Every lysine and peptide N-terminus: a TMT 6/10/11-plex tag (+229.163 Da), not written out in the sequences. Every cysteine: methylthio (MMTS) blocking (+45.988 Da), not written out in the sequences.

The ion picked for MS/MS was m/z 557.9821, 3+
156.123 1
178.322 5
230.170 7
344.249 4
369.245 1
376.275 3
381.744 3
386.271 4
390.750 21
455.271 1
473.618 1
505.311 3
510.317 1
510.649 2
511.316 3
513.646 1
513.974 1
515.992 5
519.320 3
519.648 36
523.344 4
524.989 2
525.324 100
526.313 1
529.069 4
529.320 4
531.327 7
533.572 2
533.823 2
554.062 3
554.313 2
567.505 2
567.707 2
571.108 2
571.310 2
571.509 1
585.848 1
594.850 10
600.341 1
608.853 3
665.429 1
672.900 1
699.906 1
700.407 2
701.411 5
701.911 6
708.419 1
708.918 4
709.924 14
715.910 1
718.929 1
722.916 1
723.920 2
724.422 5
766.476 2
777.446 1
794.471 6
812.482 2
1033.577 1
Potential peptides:
1) RPISET[Phospho]RFK, probability 0.55
2) RPIS[Phospho]ETRFK, probability 0.40
Localization is not certain.
Protein: Titin (Ttn, A2ASS6) | Taxon: Mus musculus | Precursor neutral mass: 1670.924 Da
Fragment matches under the best match: intact tag 230.170; y1 376.275; y4-98^2 381.744; b1 386.271; y2 523.344; parent-98^3 525.324; b7-98^2 526.313; y8-98^2 594.850; b4-18 665.429; b5-18 794.471; b5 812.482

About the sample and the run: Taxon: Mus musculus. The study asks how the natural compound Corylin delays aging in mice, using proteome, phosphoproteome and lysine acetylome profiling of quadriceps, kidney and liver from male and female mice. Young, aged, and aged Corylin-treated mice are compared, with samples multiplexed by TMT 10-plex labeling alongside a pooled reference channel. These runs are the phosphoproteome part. The sample was digested using trypsin. Mass spectrometer: Orbitrap Fusion Lumos.